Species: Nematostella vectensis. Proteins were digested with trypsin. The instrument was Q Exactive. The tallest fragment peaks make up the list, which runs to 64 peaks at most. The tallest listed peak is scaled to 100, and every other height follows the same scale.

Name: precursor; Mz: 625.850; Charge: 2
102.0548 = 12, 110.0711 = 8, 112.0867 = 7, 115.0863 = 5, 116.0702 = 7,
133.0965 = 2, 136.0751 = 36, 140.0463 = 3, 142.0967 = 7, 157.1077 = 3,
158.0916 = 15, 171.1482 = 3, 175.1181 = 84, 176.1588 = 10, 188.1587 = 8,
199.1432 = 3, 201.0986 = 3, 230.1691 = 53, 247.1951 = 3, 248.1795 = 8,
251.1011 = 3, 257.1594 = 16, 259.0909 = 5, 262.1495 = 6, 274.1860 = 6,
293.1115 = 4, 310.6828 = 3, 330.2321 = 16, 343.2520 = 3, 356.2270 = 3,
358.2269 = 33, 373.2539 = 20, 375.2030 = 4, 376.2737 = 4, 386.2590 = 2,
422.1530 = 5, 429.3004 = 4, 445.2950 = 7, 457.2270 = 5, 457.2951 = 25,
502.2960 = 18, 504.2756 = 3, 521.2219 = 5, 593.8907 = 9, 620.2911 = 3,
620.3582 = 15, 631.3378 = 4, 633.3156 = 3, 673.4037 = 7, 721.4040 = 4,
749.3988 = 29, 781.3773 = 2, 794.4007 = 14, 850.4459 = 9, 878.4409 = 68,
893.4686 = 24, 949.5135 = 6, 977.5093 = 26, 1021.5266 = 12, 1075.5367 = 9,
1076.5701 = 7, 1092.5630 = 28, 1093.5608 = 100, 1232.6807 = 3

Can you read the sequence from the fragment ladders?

A precursor at m/z 625.850 with charge 2+ means a neutral mass of 1249.685 Da.

Starting from water plus a proton (19.018), the y series reads from the C-terminus:
y1 175.1181: +156.1003 = R
y2 274.1860: +99.0679 = V
y3 373.2539: +99.0679 = V
y4 502.2960: +129.0421 = E
y5 631.3378: +129.0418 = E
y6 794.4007: +163.0629 = Y
y7 893.4686: +99.0679 = V
Last y ion to MH+: 357.22 = Q with the terminal +229.16

For the b series, read from the N-terminus and start from a proton (1.007):
b1 358.2269: +357.2196 = Q with the terminal +229.16
b2 457.2951: +99.0682 = V
b3 620.3582: +163.0631 = Y
b4 749.3988: +129.0406 = E
b5 878.4409: +129.0421 = E
b6 977.5093: +99.0684 = V
b7 1076.5701: +99.0608 = V
Final b -> MH+ less water: 156.11 = R

So the match is (tmt)-QVYEEVVR, and its mass works out to 1249.687 Da.

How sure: 99%
Fragment ions: {"175.1181": "y_1 +R", "274.1860": "y_2 +V", "373.2539": "y_3 +V", "502.2960": "y_4 +E", "631.3378": "y_5 +E", "794.4007": "y_6 +Y", "893.4686": "y_7 +V", "358.2269": "b_1 +(tmt)-Q", "457.2951": "b_2 +V", "620.3582": "b_3 +Y", "749.3988": "b_4 +E", "878.4409": "b_5 +E", "977.5093": "b_6 +V", "1076.5701": "b_7 +V", "157.1077": "y_1-H2O", "158.0916": "y_1-NH3", "257.1594": "y_2-NH3", "356.2270": "y_3-NH3", "330.2321": "a_1", "429.3004": "a_2", "721.4040": "a_4", "850.4459": "a_5", "949.5135": "a_6", "171.1482": "internal VV-CO", "199.1432": "internal VV", "259.0909": "internal EE", "293.1115": "internal YE", "422.1530": "internal YEE", "457.2270": "internal EEVV", "521.2219": "internal VYEE", "102.0548": "E immonium", "112.0867": "R-NH3 immonium", "136.0751": "Y immonium", "230.1691": "intact tag"}